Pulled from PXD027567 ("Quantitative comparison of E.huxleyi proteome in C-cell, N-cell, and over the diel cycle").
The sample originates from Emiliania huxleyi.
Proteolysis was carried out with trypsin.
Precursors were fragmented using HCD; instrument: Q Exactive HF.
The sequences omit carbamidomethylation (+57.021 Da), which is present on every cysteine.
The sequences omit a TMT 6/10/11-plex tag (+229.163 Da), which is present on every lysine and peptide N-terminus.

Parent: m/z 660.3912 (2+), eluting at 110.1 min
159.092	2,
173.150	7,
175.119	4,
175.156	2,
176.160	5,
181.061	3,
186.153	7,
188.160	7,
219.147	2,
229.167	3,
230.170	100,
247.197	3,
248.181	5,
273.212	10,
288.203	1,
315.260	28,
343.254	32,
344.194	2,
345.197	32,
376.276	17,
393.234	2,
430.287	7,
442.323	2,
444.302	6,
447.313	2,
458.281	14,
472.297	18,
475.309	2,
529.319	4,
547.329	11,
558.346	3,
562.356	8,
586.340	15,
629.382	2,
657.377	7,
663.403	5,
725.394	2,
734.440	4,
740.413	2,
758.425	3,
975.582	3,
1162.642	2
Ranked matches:
* DLQATWK, probability 0.99
Elemental formula: C55[13C]8H100N12[15N]2O16 | Calculated monoisotopic mass: 1318.7651 Da | Bonds covered: 6 of 6 | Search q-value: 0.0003 | Protein: N-acetylneuraminic acid synthase (NEUB, R1BLY5) | Location: 263-269 | Taxon: Emiliania huxleyi | Measured neutral mass: 1318.768 Da | Order not shown by the fragments: none
Fragment matches: whole tag 230.170; b1 345.197; y1 376.276; b3 586.340; b2 458.281; y2 562.356; a2 430.287; b4 657.377; y3 663.403; y4 734.440; y6 975.582; b5 758.425; a3 558.346; a4 629.382; Imm-W 159.092; b5-H2O 740.413